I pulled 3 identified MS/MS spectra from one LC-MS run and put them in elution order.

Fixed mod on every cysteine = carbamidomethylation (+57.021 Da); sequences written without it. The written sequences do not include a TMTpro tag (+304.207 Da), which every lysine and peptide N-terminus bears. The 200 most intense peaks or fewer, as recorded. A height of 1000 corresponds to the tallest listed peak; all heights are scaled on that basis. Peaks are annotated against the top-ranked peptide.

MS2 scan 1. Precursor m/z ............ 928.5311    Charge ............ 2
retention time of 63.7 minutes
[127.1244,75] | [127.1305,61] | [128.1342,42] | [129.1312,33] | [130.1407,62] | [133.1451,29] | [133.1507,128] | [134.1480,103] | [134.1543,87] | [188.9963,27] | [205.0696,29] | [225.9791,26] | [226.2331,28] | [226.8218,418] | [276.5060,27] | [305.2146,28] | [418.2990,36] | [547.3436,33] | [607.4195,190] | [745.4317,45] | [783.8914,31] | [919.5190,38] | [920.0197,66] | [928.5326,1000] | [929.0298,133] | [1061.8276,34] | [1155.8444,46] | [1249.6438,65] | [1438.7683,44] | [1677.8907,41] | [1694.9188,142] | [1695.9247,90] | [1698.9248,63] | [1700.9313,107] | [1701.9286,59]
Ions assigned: 607.42 y2 +KR | 1438.77 y9 | 418.30 b1 +I | 547.34 b2 +E | 919.52 b5 +QML | 1249.64 b8 +SQD | 920.02 parent-NH3^2 | 928.53 parent^2 | 305.21 intact tag | 127.12 reporter ion | 127.13 reporter ion | 128.13 reporter ion | 129.13 reporter ion | 130.14 reporter ion | 133.15 reporter ion | 133.15 reporter ion | 134.15 reporter ion | 134.15 reporter ion | 929.03 parent^2 M+1
Best candidate: IEQMLSQDKR
Confidence: highly likely
Precursor error: -0.3 ppm | Share of listed intensity explained: 65% | Neutral mass: 1855.048 Da

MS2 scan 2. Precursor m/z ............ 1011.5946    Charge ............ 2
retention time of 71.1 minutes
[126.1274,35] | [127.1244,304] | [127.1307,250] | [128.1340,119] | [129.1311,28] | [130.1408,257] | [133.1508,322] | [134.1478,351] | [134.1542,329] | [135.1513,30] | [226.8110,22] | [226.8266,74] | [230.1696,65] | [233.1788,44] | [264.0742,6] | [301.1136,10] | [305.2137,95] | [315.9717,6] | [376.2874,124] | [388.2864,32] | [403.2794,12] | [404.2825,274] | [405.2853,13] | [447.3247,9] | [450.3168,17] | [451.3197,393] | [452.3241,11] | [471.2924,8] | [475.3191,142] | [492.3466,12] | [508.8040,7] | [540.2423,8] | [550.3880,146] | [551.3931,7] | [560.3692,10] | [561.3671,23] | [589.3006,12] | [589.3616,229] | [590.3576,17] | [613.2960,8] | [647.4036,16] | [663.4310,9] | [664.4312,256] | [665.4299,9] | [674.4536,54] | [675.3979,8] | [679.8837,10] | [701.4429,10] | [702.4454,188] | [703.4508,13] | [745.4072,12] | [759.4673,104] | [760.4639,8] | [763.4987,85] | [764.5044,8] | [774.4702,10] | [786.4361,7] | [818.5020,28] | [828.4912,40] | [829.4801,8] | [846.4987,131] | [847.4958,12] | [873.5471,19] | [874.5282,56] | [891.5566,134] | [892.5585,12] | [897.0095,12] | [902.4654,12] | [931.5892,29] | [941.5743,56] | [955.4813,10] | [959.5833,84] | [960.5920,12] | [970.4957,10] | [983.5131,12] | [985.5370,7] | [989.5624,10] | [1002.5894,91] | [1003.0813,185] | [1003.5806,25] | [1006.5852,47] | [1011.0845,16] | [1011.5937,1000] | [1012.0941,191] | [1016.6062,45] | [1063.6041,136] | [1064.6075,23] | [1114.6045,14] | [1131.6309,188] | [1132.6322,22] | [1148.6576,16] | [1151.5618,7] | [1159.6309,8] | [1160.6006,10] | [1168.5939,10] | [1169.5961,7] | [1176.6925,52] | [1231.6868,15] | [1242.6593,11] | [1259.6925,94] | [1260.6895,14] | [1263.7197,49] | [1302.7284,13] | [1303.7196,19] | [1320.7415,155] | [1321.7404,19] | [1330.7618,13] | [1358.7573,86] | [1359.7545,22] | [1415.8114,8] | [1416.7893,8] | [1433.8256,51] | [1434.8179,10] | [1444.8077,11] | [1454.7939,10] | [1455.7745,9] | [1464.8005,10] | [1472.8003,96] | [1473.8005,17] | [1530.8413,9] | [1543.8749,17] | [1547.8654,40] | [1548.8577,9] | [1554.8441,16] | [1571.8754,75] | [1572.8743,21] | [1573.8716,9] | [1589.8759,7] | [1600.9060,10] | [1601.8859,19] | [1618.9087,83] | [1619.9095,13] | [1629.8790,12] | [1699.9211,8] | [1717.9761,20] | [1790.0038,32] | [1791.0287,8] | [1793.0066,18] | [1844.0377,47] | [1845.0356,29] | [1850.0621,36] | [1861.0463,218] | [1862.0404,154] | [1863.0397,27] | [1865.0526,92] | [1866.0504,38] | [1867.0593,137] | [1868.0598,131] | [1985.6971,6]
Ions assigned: 451.32 y1 +K | 550.39 y2 +V | 664.43 y3 +N | 763.50 y4 +V | 891.56 y5 +Q | 1006.59 y6 +D | 1063.60 y7 +G | 1176.69 y8 +L | 1263.72 y9 +S | 1320.74 y10 +G | 1433.83 y11 +L | 1547.87 y12 +N | 1618.91 y13 +A | 404.28 b1 +V | 475.32 b2 +A | 589.36 b3 +N | 702.45 b4 +L | 759.47 b5 +G | 846.50 b6 +S | 959.58 b7 +L | 1016.61 b8 +G | 1131.63 b9 +D | 1259.69 b10 +Q | 1358.76 b11 +V | 1472.80 b12 +N | 1571.88 b13 +V | 647.40 y3-NH3 | 874.53 y5-NH3 | 989.56 y6-NH3 | 1302.73 y10-H2O | 1303.72 y10-NH3 | 1415.81 y11-H2O | 1416.79 y11-NH3 | 1530.84 y12-NH3 | 1600.91 y13-H2O | 1601.89 y13-NH3 | 828.49 b6-H2O | 829.48 b6-NH3 | 941.57 b7-H2O | 1114.60 b9-NH3 | 1242.66 b10-NH3 | 1454.79 b12-H2O | 1455.77 b12-NH3 | 1554.84 b13-NH3 | 376.29 a1 | 447.32 a2 | 561.37 a3 | 674.45 a4 | 818.50 a6 | 931.59 a7 | 1231.69 a10 | 1330.76 a11 | 1444.81 a12 | 1543.87 a13 | 1002.59 parent-H2O^2 | 1003.08 parent-NH3^2 | 1011.59 parent^2 | 301.11 int GDQ | 305.21 intact tag | 126.13 reporter ion | 127.12 reporter ion | 127.13 reporter ion | 128.13 reporter ion | 129.13 reporter ion | 130.14 reporter ion | 133.15 reporter ion | 134.15 reporter ion | 134.15 reporter ion | 135.15 reporter ion | 405.29 b1 M+1 | 452.32 y1 M+1 | 551.39 y2 M+1 | 665.43 y3 M+1 | 703.45 b4 M+1 | 760.46 b5 M+1 | 764.50 y4 M+1 | 847.50 b6 M+1 | 892.56 y5 M+1 | 960.59 b7 M+1 | 1003.58 parent-NH3^2 M+1 | 1012.09 parent^2 M+1 | 1064.61 y7 M+1 | 1132.63 b9 M+1 | 1260.69 b10 M+1 | 1321.74 y10 M+1 | 1359.75 b11 M+1 | 1434.82 y11 M+1 | 1473.80 b12 M+1 | 1548.86 y12 M+1 | 1572.87 b13 M+1 | 1573.87 b13 M+2 | 1619.91 y13 M+1
Best candidate: VANLGSLGDQVNVK
Confidence: almost certain
Precursor error: -1.0 ppm | Share of listed intensity explained: 83% | Neutral mass: 2021.175 Da

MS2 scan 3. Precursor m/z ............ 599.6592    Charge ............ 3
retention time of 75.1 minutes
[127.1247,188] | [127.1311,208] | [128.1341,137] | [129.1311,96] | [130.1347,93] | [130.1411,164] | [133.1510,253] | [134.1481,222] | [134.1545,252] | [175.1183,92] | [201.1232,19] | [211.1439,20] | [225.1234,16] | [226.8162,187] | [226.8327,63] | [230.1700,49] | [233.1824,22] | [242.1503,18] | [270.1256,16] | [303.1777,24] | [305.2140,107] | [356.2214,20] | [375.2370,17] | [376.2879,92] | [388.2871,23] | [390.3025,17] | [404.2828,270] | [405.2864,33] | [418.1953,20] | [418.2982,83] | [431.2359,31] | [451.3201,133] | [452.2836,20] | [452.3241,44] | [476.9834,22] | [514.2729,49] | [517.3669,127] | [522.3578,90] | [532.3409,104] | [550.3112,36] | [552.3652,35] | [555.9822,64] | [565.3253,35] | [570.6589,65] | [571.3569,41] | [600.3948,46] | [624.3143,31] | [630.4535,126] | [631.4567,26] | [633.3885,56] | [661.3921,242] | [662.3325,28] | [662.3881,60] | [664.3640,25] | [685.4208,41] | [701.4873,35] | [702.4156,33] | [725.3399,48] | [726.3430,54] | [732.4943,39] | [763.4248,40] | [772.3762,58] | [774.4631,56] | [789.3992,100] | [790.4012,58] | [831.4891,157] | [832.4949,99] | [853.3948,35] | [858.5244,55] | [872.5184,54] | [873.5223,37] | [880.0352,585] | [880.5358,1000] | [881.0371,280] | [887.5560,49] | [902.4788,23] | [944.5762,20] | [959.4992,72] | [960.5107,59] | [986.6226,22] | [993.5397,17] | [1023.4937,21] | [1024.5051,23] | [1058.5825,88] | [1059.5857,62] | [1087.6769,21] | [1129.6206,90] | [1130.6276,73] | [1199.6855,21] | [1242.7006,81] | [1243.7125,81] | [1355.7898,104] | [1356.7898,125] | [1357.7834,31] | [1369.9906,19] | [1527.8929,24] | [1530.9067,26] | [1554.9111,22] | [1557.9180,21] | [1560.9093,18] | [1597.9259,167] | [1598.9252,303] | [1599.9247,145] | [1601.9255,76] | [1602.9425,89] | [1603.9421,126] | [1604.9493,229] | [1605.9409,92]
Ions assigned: 175.12 y1 +R | 303.18 y3 +GA | 431.24 y4 +Q | 725.34 y6 +FM[+15.9949] | 853.39 y7 +Q | 1023.49 y9 +GL | 418.30 b1 +L | 532.34 b2 +N | 661.39 b3 +E | 774.46 b4 +L | 831.49 b5 +G | 944.58 b6 +L | 514.27 y5-CH4SO | 789.40 y7-CH4SO | 902.48 y8-CH4SO | 959.50 y9-CH4SO | 624.31 y11-H2O^2 | 390.30 a1 | 633.39 a3 | 305.21 intact tag | 127.12 reporter ion | 127.13 reporter ion | 128.13 reporter ion | 129.13 reporter ion | 130.13 reporter ion | 130.14 reporter ion | 133.15 reporter ion | 134.15 reporter ion | 134.15 reporter ion | 790.40 y7-CH4SO M+1 | 832.49 b5 M+1 | 960.51 y9-CH4SO M+1 | 1024.51 y9 M+1
Best candidate: LNELGLQFM[+15.9949]QGAR
Confidence: highly likely
Precursor error: -1.0 ppm | Share of listed intensity explained: 33% | Neutral mass: 1795.956 Da

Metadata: For digestion, trypsin was used. Mass spectrometer: Orbitrap Fusion Lumos.